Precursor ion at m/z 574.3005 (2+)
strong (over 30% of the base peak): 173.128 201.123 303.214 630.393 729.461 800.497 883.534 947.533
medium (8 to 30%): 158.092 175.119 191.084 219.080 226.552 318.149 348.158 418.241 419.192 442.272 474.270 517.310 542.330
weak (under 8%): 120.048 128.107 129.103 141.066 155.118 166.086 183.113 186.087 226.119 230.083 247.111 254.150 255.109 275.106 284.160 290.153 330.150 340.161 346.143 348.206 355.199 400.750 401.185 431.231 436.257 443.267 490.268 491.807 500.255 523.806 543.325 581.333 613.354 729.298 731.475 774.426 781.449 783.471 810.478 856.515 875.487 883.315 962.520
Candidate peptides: unknown

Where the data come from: Source species: Fervidobacterium pennivorans DSM 9078. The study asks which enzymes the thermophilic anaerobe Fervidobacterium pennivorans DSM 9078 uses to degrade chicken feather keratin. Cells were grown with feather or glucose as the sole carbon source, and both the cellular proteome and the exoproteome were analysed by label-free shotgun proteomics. Sample details: strain: DSM 9078; genome: CP003260. Digested with trypsin. The instrument was Orbitrap Exploris 480.